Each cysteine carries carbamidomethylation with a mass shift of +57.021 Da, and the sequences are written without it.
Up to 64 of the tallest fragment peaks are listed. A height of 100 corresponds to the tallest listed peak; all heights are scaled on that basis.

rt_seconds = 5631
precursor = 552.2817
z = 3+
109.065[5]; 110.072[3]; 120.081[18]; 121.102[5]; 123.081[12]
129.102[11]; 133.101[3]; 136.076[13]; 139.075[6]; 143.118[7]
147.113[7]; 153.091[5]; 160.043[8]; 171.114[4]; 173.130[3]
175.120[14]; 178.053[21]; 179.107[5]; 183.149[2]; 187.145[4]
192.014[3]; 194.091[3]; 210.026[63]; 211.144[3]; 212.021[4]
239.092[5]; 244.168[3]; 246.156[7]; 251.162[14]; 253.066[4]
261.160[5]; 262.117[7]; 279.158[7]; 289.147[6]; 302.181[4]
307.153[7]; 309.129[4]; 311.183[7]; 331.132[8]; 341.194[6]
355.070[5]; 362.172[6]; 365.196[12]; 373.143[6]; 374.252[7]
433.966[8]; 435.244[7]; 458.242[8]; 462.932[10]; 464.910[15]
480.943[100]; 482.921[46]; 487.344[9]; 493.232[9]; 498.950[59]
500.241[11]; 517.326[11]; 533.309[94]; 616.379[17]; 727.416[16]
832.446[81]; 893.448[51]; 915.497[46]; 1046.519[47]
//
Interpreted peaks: 120.081 = imm(F), 143.118 = a2, 171.114 = b2, 175.120 = y1, 244.168 = y4 2+, 246.156 = y2, 374.252 = y3, 487.344 = y4, 616.379 = y5, 727.416 = y6-H2O, 832.446 = y7, 915.497 = y8-CH4SO
Likeliest peptide: LGIFNMM(+15.99)SEELKAR
How sure: 0.50
Alternative assignments: LGIFNM(+15.99)MSEELKAR [0.45]
The peaks do not settle the modification site.
Protein match: Mitochondrial substrate carrier protein (CHLRE_16g672650v5, A0A2K3CVN0); Protein positions: 60-73; Protein's organism: Chlamydomonas reinhardtii

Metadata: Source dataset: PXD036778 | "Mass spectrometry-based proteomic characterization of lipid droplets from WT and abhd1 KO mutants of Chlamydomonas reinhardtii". The sample under study is from Chlamydomonas reinhardtii. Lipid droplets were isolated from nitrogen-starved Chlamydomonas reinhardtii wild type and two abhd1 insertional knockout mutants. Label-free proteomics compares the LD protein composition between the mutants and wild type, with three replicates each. Recorded for this sample: material: isolated lipid droplets; treatment: nitrogen starvation; genotype: wild type. Proteins were digested with trypsin. Acquisition was done on Q Exactive HF.